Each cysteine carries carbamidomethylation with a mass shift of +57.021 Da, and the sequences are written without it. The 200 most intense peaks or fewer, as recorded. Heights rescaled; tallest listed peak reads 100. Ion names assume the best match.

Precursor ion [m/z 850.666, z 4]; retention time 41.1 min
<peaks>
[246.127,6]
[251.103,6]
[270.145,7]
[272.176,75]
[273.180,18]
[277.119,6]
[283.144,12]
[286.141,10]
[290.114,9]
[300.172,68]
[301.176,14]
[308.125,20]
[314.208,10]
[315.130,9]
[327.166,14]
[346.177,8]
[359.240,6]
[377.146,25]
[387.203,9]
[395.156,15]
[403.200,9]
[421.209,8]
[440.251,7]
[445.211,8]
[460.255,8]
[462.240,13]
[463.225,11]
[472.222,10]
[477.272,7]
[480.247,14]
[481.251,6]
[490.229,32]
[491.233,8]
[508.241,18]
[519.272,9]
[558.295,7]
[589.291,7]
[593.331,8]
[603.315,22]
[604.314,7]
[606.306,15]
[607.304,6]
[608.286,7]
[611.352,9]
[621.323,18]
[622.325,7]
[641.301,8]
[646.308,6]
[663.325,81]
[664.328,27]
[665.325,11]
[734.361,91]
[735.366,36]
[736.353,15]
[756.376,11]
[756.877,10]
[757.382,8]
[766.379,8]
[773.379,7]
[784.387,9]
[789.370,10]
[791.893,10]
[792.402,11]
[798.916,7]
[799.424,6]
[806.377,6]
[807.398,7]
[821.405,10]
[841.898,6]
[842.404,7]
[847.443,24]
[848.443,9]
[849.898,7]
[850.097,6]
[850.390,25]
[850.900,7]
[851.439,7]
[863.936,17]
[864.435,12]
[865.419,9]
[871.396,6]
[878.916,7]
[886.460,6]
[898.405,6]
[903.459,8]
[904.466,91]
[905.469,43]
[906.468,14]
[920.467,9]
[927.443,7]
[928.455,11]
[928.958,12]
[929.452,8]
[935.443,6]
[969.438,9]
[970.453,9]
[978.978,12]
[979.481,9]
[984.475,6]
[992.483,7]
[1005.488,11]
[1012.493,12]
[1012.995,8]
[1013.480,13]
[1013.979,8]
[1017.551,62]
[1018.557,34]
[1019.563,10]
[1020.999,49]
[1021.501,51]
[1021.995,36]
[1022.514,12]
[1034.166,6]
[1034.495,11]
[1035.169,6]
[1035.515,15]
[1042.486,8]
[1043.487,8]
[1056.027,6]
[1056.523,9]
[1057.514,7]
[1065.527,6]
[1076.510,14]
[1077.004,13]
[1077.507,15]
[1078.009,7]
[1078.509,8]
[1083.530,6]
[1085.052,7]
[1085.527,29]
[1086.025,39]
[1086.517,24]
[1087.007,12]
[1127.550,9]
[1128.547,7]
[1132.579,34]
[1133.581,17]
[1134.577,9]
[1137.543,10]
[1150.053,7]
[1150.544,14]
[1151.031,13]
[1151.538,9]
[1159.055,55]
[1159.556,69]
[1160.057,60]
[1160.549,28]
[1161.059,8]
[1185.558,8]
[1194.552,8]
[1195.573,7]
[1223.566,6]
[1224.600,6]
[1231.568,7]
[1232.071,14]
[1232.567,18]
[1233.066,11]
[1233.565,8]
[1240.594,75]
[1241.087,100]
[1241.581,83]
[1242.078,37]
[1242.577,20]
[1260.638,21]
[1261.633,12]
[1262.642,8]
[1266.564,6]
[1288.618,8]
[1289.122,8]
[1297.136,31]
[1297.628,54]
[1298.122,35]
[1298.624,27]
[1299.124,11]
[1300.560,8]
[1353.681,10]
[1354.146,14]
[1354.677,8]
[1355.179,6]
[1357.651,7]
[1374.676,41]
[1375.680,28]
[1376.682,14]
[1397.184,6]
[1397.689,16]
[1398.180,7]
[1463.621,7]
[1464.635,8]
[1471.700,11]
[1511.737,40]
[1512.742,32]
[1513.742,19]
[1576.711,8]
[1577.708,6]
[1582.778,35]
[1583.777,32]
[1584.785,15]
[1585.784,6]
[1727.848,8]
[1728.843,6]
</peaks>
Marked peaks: -
First choice: unknown
Observed mass: 3398.635 Da

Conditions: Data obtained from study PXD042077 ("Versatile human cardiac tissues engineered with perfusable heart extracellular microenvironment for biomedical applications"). Derived from Sus scrofa domesticus. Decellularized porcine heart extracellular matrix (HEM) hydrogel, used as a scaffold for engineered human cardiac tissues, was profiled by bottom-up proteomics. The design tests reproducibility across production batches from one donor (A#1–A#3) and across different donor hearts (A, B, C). Conditions of this sample: material: decellularized heart extracellular matrix hydrogel. Digestion of the proteins employed trypsin. Mass spectrometer Q Exactive HF, fragmentation HCD.